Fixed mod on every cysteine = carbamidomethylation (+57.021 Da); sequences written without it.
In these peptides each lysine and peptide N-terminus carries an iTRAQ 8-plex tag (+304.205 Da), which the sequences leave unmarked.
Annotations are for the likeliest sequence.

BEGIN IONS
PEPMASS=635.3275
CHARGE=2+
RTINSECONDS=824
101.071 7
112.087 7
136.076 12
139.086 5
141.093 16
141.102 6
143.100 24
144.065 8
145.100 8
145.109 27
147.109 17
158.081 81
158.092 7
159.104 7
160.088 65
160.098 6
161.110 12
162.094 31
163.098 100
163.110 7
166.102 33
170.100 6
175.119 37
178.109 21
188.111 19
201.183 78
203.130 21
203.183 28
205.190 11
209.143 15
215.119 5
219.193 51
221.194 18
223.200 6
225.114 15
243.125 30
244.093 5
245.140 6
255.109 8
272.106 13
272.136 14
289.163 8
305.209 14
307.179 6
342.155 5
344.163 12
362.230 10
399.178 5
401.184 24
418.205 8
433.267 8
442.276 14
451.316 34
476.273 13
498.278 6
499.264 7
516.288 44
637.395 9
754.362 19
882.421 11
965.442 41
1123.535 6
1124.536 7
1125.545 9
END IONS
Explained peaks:
ion	m/z
y1 +R	175.119
y2 +N	289.163
y4 +QV	516.288
b1 +G	362.230
b2 +N	476.273
b4 +YD	754.362
b5 +Q	882.421
y1-NH3	158.092
y2-NH3	272.136
y4-H2O	498.278
y4-NH3	499.264
Q immonium	101.071
R-NH3 immonium	112.087
Y immonium	136.076
whole tag	305.209
Plausible peptides:
#1 GNYDQVNR, probability 0.99
Modified residues: only the fixed ones
Molecular formula: C46[13C]7H84N17[15N]O18
Monoisotopic mass: 1268.6416 Da
Mass error: -0.9 ppm
Share of listed intensity explained: 18%
Backbone bonds with an ion: 6 of 7
Source protein: Threonine synthase (MAE_17060, B0JVJ4)
Protein positions: 192-199
Precursor neutral mass: 1268.640 Da
Residues whose order the peaks leave open: Y3-D4

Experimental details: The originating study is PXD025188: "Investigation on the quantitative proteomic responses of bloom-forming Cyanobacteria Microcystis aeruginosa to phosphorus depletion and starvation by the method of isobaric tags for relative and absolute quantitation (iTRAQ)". The sample was prepared from Microcystis aeruginosa. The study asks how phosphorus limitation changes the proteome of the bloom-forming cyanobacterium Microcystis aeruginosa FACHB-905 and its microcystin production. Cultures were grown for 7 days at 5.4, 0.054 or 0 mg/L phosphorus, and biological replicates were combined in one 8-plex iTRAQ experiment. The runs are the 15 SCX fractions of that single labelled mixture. Experimental condition: strain: FACHB-905; material: cells; medium: BG-11 with varied phosphorus; time: 7 days; mixed conditions: phosphorus 5.4 mg/L (2 replicates), 0.054 mg/L (3 replicates), 0 mg/L (3 replicates); fraction: SCX fraction 7. The proteins underwent trypsin digestion. The peptide ions were fragmented by HCD; the mass spectrometer was Q Exactive HF.